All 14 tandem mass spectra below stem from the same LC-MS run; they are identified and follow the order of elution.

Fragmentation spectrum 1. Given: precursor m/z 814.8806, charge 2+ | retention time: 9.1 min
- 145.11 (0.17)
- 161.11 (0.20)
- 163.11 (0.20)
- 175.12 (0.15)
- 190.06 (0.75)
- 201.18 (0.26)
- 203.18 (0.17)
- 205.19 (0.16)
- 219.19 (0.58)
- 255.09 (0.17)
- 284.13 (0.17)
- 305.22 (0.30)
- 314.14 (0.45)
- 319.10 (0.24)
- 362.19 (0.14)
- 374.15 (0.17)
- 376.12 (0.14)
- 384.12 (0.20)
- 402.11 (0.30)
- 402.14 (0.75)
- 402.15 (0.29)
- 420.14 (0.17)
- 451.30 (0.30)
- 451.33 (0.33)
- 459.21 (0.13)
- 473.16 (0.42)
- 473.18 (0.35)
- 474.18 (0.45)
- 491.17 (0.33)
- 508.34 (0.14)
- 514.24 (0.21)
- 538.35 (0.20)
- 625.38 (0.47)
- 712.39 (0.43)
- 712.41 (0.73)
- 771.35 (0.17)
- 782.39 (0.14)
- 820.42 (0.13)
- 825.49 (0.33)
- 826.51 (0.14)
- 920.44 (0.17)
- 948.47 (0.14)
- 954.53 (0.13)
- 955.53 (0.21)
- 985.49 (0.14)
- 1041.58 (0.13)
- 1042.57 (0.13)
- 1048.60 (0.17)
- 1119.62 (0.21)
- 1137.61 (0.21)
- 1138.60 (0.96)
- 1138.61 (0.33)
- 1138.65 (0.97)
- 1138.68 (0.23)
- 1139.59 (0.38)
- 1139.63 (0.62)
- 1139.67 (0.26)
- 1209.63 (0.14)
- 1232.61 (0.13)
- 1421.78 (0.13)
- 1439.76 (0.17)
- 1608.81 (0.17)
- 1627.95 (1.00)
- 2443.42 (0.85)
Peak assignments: 190.06 = b1; 402.14 = b3-H2O; 712.41 = y4; 625.38 = y3; 314.14 = internal-PSE; 473.16 = b4-H2O; 451.33 = y1; 491.17 = b4; 825.49 = y5; 1138.61 = y8; 319.10 = b2; 538.35 = y2; 1439.76 = y11; 420.14 = b3; 954.53 = y6; 1041.58 = y7
Candidate peptides:
* (ac)-M(ox)ETAPSEISSSK(itraq8) | 0.99
Neutral mass: 1627.747 Da
Stretches of unproven order: none

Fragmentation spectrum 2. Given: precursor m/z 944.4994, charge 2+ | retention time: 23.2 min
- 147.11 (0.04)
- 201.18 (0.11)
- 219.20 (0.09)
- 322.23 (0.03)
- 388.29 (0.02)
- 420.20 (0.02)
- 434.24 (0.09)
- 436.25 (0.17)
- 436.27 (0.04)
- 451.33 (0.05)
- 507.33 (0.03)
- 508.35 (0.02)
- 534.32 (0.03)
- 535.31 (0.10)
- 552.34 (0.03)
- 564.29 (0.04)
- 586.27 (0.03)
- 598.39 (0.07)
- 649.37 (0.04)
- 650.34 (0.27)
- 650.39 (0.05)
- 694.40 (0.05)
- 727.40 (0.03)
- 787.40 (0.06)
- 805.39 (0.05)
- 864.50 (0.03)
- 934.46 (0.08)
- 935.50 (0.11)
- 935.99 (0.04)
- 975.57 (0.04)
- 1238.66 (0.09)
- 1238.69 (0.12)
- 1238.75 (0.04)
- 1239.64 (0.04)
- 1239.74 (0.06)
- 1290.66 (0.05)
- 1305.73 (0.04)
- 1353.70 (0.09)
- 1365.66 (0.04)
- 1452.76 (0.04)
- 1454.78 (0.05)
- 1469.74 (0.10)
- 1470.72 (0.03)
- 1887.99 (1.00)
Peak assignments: 436.25 = b1; 935.50 = precursor-H2O²⁺; 535.31 = b2; 1353.70 = y8; 598.39 = y2; 1290.66 = b8; 935.99 = precursor-NH3²⁺; 1239.64 = y7; 1452.76 = y9; 649.37 = b3; 507.33 = a2
Candidate peptides:
* (itraq8)-MVNHFVEEFK(itraq8) | 0.90
Neutral mass: 1886.984 Da
Stretches of unproven order: H4-E8, F9-K10

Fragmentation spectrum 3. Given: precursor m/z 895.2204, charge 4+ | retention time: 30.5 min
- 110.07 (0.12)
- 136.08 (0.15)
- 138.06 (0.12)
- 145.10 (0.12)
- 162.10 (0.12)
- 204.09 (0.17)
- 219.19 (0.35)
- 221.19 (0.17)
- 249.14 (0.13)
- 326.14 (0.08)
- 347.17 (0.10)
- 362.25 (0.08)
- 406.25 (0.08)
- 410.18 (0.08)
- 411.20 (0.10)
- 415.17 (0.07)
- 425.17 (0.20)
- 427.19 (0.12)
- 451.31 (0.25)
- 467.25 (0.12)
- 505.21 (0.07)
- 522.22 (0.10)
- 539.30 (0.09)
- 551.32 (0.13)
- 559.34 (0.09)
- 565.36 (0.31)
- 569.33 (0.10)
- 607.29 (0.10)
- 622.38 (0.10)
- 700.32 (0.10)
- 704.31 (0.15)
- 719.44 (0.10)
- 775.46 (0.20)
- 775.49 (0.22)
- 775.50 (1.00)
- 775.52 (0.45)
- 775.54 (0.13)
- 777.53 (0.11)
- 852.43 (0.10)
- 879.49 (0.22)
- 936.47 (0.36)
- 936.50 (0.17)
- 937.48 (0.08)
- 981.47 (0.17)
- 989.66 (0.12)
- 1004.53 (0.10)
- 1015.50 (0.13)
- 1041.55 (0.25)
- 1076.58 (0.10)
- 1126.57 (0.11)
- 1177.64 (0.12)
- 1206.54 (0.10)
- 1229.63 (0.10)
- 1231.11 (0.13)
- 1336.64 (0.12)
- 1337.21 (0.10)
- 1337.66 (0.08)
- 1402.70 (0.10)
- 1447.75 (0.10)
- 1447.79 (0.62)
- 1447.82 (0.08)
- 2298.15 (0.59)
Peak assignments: 775.50 = y4; 1447.79 = b7; 2298.15 = b15; 936.47 = b11²⁺; 565.36 = y2; 451.31 = y1; 1041.55 = b13²⁺; 425.17 = internal-PPDD; 136.08 = Imm-Y; 1015.50 = b6; 1231.11 = b16²⁺; 551.32 = b2-H2O; 1336.64 = b18-H2O²⁺; 852.43 = b5; 569.33 = b2; 1447.75 = y20-H2O²⁺; 559.34 = y7²⁺; 406.25 = b1
Candidate peptides:
* (itraq8)-TYPEGYK(itraq8)PPDDPISEYQTIPLNK(itraq8) | 0.99
Neutral mass: 3576.852 Da
Stretches of unproven order: P3-G5, P8-D11, P12-I13, S14-E15, Q17-I19, P20-L21

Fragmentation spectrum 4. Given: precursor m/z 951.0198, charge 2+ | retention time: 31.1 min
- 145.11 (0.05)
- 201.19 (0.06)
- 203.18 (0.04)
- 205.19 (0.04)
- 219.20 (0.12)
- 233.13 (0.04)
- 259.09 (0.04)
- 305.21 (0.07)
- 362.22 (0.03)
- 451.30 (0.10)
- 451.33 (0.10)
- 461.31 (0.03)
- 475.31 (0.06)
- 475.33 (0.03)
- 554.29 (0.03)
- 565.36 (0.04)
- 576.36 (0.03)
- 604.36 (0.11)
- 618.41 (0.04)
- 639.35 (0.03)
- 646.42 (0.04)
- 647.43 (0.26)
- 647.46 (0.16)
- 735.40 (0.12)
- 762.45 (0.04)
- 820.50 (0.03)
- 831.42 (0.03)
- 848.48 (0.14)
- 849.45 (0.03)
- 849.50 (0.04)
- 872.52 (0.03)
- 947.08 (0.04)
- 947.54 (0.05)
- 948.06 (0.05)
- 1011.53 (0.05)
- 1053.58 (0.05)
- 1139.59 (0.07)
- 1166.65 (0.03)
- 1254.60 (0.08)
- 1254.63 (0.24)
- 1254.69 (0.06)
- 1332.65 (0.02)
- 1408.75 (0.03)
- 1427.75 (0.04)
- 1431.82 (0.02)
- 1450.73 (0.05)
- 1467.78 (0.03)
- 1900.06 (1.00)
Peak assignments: 647.43 = y3; 1254.63 = b8; 848.48 = b5; 735.40 = b4; 604.36 = b3; 1139.59 = b7; 305.21 = tag ion; 475.31 = b2; 1011.53 = b6; 1450.73 = b10; 1053.58 = y6; 762.45 = y4; 362.22 = b1; 1166.65 = y7; 872.52 = y5-H2O; 1408.75 = y9-H2O; 576.36 = a3
Candidate peptides:
* (itraq8)-GIEMLYQDPVK(itraq8) | 0.99
Neutral mass: 1900.025 Da
Stretches of unproven order: P9-V10

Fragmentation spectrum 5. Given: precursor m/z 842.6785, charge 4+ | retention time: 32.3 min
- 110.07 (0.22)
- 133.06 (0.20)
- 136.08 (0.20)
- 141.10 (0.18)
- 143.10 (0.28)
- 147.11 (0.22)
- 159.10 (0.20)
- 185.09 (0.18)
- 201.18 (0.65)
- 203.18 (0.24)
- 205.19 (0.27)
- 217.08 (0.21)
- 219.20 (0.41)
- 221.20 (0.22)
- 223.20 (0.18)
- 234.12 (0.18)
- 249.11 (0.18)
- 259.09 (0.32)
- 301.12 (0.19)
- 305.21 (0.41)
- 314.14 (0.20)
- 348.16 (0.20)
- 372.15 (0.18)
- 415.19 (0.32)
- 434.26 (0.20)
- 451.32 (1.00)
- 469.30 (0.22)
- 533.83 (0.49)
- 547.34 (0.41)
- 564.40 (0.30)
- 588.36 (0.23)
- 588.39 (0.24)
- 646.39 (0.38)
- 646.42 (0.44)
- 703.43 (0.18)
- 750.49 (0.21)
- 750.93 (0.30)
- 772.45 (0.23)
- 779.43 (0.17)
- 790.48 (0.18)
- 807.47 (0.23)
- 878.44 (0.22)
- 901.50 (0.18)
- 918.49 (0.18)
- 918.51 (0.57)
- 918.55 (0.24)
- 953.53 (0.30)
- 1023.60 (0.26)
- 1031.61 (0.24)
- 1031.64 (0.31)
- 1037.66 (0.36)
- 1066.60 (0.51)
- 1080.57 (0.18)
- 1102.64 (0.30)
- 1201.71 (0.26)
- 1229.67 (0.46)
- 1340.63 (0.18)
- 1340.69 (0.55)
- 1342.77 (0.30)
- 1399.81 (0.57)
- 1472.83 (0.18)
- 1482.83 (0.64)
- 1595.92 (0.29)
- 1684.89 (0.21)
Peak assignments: 451.32 = y1; 1482.83 = b8-H2O; 1399.81 = b7; 1340.69 = y8; 533.83 = b4²⁺; 1342.77 = b6; 750.93 = b8²⁺; 1595.92 = b9-H2O; 588.39 = y2; 807.47 = b9²⁺; 469.30 = b3²⁺; 110.07 = Imm-H; 348.16 = internal-PYS; 136.08 = Imm-Y; 1080.57 = y6
Candidate peptides:
* (itraq8)-K(itraq8)AEEYLGTLPSETPYSEFEHK(itraq8) | 0.99
Taxon: Arachis hypogaea
Neutral mass: 3366.685 Da
Stretches of unproven order: K1-E3, Y5-L6, P10-T13, P14-Y15, S16-E19

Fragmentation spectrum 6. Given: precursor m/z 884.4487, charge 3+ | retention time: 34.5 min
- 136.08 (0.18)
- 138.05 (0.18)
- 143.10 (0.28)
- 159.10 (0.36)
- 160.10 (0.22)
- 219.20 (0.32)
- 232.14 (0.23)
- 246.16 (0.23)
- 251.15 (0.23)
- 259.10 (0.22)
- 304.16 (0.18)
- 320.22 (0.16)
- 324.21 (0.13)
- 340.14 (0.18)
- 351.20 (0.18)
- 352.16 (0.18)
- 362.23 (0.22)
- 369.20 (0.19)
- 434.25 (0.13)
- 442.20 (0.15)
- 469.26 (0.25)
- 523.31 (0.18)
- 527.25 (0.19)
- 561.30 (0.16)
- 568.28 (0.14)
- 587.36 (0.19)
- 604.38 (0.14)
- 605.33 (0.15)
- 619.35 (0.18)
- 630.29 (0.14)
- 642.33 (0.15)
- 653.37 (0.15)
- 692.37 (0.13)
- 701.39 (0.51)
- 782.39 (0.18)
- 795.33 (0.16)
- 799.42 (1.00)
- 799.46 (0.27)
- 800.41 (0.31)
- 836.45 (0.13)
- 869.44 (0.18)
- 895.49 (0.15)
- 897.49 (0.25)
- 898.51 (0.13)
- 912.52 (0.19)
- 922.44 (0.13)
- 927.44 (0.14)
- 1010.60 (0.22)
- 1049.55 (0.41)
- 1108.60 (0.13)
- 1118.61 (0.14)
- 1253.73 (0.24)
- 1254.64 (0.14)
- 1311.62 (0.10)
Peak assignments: 799.42 = y7; 701.39 = b4; 1049.55 = y9; 897.49 = b6; 232.14 = y2; 1010.60 = b7; 362.23 = b1; 912.52 = y8; 369.20 = y3; 782.39 = y7-NH3; 869.44 = y14-NH3²⁺; 895.49 = y8-NH3; 568.28 = internal-PVAYH
Candidate peptides:
* (itraq8)-GPQNPVLENWYHLPVAYHGR | 0.90
Taxon: Arachis hypogaea
Neutral mass: 2650.324 Da
Stretches of unproven order: P2-N4, P5-V6, E8-Y11, P14-Y17, G19-R20

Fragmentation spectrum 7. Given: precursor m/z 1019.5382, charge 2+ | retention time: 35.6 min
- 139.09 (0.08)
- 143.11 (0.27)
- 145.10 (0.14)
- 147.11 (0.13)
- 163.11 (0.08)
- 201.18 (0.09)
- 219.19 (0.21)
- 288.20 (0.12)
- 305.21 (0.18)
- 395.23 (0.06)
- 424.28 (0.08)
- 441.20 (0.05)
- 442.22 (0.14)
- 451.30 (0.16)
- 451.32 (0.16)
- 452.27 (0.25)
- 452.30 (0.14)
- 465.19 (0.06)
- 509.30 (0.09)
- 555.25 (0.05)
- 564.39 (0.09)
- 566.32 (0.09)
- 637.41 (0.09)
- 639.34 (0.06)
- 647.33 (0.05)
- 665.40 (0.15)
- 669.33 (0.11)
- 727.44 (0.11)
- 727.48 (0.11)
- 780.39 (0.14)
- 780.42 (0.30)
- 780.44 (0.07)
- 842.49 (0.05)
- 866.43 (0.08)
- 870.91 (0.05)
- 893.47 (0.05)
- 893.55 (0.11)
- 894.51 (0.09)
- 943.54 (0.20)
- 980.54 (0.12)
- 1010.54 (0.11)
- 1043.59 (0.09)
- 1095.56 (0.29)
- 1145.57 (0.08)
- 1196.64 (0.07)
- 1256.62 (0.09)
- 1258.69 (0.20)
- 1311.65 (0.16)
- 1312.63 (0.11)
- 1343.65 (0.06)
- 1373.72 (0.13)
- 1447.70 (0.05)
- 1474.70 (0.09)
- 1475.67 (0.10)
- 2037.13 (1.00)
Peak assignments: 780.42 = b5; 1095.56 = b8; 1258.69 = y8; 943.54 = y5; 305.21 = tag ion; 451.32 = y1; 1311.65 = b10; 665.40 = b4; 1373.72 = y9; 980.54 = b7; 1010.54 = precursor-H2O²⁺; 727.48 = y3; 1474.70 = b11; 566.32 = b3; 509.30 = b2; 564.39 = y2; 424.28 = a1; 842.49 = y4
Candidate peptides:
* (itraq8)-FGGVDLSDTDYLK(itraq8) | 0.99
Taxon: Arachis hypogaea
Neutral mass: 2037.062 Da
Stretches of unproven order: F1-G2, L6-S7

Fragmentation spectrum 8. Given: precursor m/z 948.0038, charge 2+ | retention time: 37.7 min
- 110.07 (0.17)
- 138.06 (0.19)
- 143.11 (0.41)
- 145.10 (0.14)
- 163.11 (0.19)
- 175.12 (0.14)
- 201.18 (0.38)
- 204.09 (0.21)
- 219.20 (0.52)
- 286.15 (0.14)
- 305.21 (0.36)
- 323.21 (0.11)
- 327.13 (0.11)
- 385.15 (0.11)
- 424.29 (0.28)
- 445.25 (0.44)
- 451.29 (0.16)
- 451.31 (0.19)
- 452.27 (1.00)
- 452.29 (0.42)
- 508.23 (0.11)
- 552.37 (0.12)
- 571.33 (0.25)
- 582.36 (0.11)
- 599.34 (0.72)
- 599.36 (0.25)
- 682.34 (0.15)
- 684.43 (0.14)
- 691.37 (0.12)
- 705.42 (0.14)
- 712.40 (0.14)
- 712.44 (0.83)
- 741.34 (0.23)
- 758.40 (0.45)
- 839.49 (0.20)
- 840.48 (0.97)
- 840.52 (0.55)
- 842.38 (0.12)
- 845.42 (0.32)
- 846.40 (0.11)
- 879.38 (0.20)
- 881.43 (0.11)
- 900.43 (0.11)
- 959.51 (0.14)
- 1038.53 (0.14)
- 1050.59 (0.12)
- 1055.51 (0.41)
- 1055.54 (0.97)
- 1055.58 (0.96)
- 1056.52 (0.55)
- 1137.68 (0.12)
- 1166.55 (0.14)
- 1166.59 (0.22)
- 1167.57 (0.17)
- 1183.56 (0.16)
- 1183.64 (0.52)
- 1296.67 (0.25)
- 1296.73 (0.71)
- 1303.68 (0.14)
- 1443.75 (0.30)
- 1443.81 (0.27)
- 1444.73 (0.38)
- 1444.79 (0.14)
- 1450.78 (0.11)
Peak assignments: 452.27 = b1; 840.48 = b4; 1055.54 = y10; 712.44 = b3; 445.25 = y4; 305.21 = tag ion; 845.42 = y8; 1443.75 = y13; 424.29 = a1; 1296.67 = y12; 599.36 = b2; 741.34 = y7-NH3; 1166.59 = y11-NH3; 684.43 = a3; 175.12 = y1; 286.15 = y2-NH3; 1038.53 = y10-NH3; 1137.68 = b7; 1450.78 = b10
Candidate peptides:
* (itraq8)-FFLQPLSPSEAAQR | 0.99
Neutral mass: 1893.993 Da
Stretches of unproven order: P5-L6, P8-E10, A11-Q13

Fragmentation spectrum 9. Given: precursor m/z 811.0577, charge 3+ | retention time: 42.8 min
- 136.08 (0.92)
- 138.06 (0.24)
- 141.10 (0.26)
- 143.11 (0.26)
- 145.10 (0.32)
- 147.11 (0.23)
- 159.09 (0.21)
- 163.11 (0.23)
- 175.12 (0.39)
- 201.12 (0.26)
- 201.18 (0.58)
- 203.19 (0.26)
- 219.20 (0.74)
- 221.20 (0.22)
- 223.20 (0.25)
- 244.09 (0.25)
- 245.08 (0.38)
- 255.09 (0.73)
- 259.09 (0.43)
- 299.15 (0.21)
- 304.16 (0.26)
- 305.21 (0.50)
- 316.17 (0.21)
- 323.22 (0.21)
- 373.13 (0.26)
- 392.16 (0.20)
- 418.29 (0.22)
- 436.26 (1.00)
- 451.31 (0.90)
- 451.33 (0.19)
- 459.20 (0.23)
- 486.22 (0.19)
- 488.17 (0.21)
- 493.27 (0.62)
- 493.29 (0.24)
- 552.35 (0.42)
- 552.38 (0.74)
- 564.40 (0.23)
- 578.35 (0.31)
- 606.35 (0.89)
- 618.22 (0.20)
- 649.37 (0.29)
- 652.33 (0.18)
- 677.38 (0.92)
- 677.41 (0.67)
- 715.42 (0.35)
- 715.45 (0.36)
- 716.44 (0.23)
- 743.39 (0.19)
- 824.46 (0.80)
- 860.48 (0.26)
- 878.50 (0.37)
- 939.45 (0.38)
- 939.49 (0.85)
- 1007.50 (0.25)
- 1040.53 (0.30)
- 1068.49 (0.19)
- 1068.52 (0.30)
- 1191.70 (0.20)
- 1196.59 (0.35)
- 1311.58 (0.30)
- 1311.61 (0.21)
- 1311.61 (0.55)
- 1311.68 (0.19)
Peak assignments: 436.26 = b1; 136.08 = Imm-Y; 451.31 = y1; 606.35 = b3; 939.49 = b6; 824.46 = b5; 552.38 = y2; 677.41 = b4; 493.27 = b2; 1311.61 = b9; 245.08 = internal-DE; 878.50 = y4; 715.42 = y3; 1196.59 = b8; 578.35 = a3; 1068.52 = b7; 1040.53 = a7; 860.48 = y4-H2O; 244.09 = internal-QD; 486.22 = internal-EQDL
Candidate peptides:
* (itraq8)-MGLAFDEQDLEYYTK(itraq8) | 0.99
Neutral mass: 2430.151 Da
Stretches of unproven order: L10-E11

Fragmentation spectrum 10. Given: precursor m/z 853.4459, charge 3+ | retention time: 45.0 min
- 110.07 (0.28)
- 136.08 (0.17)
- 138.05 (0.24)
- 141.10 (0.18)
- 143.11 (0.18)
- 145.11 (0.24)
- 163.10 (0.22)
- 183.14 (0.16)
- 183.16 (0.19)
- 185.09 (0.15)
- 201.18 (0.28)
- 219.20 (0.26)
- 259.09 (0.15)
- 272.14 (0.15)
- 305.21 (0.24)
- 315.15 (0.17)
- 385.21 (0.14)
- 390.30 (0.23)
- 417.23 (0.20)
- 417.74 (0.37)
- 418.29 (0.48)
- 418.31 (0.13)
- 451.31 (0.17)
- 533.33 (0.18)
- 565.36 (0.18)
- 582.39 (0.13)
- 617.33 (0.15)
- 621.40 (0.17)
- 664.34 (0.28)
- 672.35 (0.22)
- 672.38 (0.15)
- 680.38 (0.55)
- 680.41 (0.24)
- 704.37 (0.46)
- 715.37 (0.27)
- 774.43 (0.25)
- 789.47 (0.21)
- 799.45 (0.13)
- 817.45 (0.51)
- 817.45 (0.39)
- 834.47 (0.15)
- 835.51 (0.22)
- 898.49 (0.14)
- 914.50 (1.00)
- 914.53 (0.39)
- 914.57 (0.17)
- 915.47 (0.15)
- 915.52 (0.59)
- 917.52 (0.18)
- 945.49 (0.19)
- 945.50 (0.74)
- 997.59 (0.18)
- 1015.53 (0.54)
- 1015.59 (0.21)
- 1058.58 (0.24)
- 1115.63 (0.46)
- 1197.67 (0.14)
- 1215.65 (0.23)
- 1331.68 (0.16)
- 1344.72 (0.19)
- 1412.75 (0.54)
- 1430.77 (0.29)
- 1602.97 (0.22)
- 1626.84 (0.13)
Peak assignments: 914.50 = y8; 945.50 = b5; 680.38 = b3; 1412.75 = b10-H2O; 817.45 = b4; 418.29 = b1; 1115.63 = b7; 704.37 = y6; 817.45 = y7; 1430.77 = b10; 305.21 = tag ion; 1058.58 = b6; 1215.65 = y11; 390.30 = a1; 565.36 = b2; 617.33 = y5; 672.38 = b9²⁺; 272.14 = y2-NH3; 1197.67 = y11-H2O; 385.21 = internal-PISS; 799.45 = b4-H2O; 1626.84 = b12-H2O
Candidate peptides:
* (itraq8)-LFDHQLGLDSLTPISSIQNR | 0.99
Neutral mass: 2557.316 Da
Stretches of unproven order: L8-D9, L11-T12, S16-R20

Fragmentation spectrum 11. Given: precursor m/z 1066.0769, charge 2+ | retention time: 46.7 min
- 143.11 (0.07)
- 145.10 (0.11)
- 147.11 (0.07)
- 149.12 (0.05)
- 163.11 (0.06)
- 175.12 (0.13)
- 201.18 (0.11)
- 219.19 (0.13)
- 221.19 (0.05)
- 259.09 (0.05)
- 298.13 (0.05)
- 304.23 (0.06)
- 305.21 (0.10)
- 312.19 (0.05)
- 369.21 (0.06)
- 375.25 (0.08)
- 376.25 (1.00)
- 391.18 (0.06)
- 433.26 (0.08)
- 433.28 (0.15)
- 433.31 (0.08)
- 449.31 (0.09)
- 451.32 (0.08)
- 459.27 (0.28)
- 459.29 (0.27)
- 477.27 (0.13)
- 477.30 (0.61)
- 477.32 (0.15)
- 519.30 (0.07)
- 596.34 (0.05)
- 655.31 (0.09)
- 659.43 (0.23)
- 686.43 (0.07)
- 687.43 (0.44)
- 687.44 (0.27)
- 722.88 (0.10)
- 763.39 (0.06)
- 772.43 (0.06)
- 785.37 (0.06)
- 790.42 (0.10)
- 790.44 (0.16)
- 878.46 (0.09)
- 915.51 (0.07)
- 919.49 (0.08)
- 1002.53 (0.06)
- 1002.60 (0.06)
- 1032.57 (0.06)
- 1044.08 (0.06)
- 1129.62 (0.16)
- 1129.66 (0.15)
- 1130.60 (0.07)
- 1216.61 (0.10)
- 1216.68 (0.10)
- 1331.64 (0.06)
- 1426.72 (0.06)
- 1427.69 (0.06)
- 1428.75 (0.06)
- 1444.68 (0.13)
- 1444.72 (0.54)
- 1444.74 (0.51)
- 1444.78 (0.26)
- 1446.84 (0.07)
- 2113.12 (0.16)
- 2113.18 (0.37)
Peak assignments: 376.25 = b1; 477.30 = b2; 1444.74 = y14; 687.43 = b4; 459.29 = b2-H2O; 1129.62 = y11; 790.44 = y8; 175.12 = y1; 722.88 = y14²⁺; 1216.68 = y12; 878.46 = y17²⁺; 655.31 = internal-PMSPLE; 919.49 = y9; 915.51 = b6; 772.43 = y8-H2O; 1032.57 = y10; 1428.75 = b11; 1427.69 = y14-NH3; 1426.72 = y14-H2O; 312.19 = internal-TPL
Candidate peptides:
* (itraq8)-ATPLPMSPLESLASSAVR | 0.99
Neutral mass: 2130.139 Da
Stretches of unproven order: P3-L4, P5-M6, L12-V17

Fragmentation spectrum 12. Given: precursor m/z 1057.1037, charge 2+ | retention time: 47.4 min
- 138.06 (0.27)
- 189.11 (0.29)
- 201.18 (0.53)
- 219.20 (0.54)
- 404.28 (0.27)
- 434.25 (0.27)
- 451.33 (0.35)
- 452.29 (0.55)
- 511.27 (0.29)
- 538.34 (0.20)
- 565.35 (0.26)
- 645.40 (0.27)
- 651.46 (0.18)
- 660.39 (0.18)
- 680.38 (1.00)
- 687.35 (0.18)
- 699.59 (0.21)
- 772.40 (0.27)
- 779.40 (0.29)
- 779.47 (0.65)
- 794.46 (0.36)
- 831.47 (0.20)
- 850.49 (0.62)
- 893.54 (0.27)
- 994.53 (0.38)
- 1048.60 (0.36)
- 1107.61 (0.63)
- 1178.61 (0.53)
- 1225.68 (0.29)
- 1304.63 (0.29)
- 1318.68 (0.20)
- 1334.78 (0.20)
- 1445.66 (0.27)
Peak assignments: 680.38 = b3; 779.47 = b4; 1107.61 = b8; 850.49 = b5; 452.29 = b1; 994.53 = b7; 1048.60 = precursor-NH3²⁺; 794.46 = y4; 451.33 = y1; 893.54 = y5; 565.35 = b2; 831.47 = y13²⁺; 1334.78 = y10
Candidate peptides:
* (itraq8)-FLDVASGIIVTNQK(itraq8) | 0.99
Taxon: Arachis hypogaea
Neutral mass: 2112.193 Da
Stretches of unproven order: S6-G7, T11-Q13

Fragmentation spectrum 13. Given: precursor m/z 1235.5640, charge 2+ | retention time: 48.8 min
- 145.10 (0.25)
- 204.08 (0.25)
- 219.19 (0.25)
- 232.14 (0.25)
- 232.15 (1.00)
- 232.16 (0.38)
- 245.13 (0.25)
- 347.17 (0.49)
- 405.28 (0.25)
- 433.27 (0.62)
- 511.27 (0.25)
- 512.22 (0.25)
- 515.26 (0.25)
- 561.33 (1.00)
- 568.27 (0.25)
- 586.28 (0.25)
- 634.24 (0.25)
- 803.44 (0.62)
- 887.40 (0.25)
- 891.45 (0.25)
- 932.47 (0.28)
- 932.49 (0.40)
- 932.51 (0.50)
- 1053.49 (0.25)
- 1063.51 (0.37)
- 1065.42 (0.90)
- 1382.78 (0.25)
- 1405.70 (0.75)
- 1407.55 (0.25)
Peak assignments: 561.33 = b2; 1405.70 = b9; 433.27 = b1; 932.51 = b5; 347.17 = y3; 232.14 = y2; 405.28 = a1
Candidate peptides:
* (itraq8)-QQLEEMLNDMGGGTEWDGR | 0.90
Taxon: Arachis hypogaea
Neutral mass: 2469.113 Da
Stretches of unproven order: L3-E5, M6-D9, M10-W16, G18-R19

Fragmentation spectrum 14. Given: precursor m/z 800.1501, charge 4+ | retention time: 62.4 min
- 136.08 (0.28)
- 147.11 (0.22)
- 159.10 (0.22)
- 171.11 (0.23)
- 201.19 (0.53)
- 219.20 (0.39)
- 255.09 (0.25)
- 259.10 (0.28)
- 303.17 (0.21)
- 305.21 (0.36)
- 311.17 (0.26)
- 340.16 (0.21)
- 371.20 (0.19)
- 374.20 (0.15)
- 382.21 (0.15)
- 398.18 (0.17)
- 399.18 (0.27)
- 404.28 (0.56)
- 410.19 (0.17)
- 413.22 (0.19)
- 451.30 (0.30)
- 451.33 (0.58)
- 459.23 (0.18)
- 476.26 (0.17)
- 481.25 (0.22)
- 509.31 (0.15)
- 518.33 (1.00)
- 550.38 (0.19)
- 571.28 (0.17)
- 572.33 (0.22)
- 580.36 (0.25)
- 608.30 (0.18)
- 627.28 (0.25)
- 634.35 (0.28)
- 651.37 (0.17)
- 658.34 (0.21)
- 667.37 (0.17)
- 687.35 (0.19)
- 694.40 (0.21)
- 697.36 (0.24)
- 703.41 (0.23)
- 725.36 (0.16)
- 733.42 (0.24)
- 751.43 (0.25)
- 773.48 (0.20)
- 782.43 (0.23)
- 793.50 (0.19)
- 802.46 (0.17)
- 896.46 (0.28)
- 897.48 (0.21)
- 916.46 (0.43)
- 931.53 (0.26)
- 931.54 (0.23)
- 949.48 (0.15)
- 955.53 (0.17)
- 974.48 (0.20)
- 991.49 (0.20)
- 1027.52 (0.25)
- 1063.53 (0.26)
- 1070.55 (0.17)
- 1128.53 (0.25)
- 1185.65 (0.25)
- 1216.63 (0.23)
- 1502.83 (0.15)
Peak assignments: 518.33 = b2; 451.33 = y1; 404.28 = b1; 896.46 = y5; 1128.53 = y7; 1027.52 = y6; 580.36 = y2; 627.28 = internal-PWDID; 782.43 = y4
Candidate peptides:
* (itraq8)-VNPWDIDAVADALNSALTMNDSEK(itraq8) | 0.90
Neutral mass: 3196.571 Da
Stretches of unproven order: P3-L17, D21-S22

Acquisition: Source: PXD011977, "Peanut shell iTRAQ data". Derived from Arachis hypogaea. The digest was prepared with trypsin. Run on TripleTOF 5600.